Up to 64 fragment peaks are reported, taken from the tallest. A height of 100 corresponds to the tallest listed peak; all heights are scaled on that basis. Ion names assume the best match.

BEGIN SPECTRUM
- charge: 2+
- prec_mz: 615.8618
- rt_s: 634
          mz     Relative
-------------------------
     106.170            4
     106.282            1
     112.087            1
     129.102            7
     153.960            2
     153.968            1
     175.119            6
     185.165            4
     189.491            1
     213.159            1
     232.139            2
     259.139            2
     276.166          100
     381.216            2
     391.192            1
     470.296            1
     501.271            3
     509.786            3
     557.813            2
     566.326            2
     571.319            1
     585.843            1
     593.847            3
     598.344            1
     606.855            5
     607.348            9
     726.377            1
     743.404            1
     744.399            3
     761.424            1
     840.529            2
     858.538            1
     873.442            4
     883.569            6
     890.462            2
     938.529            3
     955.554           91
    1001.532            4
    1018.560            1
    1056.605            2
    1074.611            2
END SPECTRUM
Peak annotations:
ion	m/z
imm(R-NH3)	112.087
y1	175.119
a2	185.165
b2	213.159
y2-NH3	259.139
y2	276.166
y6 2+	381.216
y3	391.192
b4	470.296
y8-NH3 2+	501.271
y8 2+	509.786
y9-NH3 2+	557.813
y9 2+	566.326
precursor-H2O 2+	606.855
precursor-NH3 2+	607.348
y6-NH3	744.399
y6	761.424
b7	840.529
y7-NH3	873.442
y7	890.462
b8-NH3	938.529
b8	955.554
y8-NH3	1001.532
y8	1018.560
b9	1056.605
Possible peptides:
1. VLKETIRDTR [0.99]
PTMs: none
Chemical formula: C52H95N17O17
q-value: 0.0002
From protein: Titin (TTN, Q8WZ42)
Residues: 28042-28051
Species: Homo sapiens
Order not fixed by the main ion series: T5-R7

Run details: Taxon: Homo sapiens. Digestion of the proteins employed trypsin. Instrument: Q Exactive; fragmentation: HCD.